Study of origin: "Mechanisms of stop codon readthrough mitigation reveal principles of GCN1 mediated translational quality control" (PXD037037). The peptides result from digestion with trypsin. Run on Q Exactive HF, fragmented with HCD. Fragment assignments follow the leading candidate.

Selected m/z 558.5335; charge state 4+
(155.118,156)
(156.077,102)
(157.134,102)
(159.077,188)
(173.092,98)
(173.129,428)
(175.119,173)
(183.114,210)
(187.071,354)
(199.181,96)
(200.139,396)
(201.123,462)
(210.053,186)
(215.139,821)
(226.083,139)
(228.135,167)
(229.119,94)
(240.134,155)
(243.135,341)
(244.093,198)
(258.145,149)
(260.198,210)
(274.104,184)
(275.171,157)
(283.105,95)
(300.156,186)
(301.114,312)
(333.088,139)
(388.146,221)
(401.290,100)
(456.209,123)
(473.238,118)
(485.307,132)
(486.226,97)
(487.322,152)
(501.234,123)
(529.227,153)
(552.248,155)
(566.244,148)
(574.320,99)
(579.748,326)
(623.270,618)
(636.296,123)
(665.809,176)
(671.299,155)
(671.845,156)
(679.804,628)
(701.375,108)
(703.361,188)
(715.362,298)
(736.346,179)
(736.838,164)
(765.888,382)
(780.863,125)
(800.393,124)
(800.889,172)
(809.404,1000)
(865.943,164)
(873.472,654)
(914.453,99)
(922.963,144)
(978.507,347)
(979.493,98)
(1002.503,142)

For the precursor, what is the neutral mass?
The value is 2230.105 Da, the product of (m/z − 1.00728) and 4.

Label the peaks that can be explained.
260.198	y2 +LK
487.322	y4 +NL
671.845	y11 2+
715.362	y12 2+ +S
765.888	y13 2+ +T
809.404	y14 2+ +S
865.943	y15 2+ +I
922.963	y16 2+ +N
201.123	b2 +LS
258.145	b3 +G
501.234	b5 +EN
800.393	y14-H2O 2+
800.889	y14-NH3 2+
914.453	y16-NH3 2+
183.114	b2-H2O
240.134	b3-H2O
173.129	a2
473.238	a5
274.104	internal SGE
283.105	internal GEN-H2O
301.114	internal GEN
388.146	internal SGEN

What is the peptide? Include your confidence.
* LSGENISTSGERDNFHNLLK (0.99)

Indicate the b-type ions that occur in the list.
b2, b3 and b5.

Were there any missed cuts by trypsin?
Yes, 1: after R12.